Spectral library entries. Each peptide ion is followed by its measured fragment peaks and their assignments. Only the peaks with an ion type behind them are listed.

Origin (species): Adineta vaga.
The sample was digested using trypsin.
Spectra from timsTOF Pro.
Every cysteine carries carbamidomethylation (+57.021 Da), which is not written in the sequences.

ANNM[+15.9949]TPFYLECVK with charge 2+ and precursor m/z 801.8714
406.214: 5 (y3); 419.170: 3 (a4);
430.142: 2 (b4-NH3); 447.166: 7 (b4);
520.217: 2 (a5); 535.254: 8 (y4);
548.216: 17 (b5); 648.340: 9 (y5);
650.322: 4 (internal-PFYLE); 810.353: 5 (internal-PFYLEC);
811.402: 9 (y6); 958.470: 4 (y7);
1055.524: 100 (y8); 1138.552: 2 (y9-H2O);
1156.572: 33 (y9)
Est. probability: 0.99

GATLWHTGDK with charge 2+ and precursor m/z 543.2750
230.115: 9 (b3); 262.141: 7 (y2);
319.162: 6 (y3); 324.149: 12 (internal-WH);
325.191: 7 (b4-H2O); 411.164: 13 (internal-HTGD);
420.210: 45 (y4); 437.232: 4 (internal-LWH);
470.237: 7 (y8-H2O++); 479.240: 9 (y8++);
539.259: 18 (y5-H2O); 557.269: 64 (y5);
648.329: 5 (b6-H2O); 666.337: 12 (b6);
725.335: 23 (y6-H2O); 743.347: 100 (y6);
838.414: 8 (y7-H2O); 856.434: 37 (y7);
939.472: 7 (y8-H2O); 957.479: 17 (y8)
Est. probability: 0.99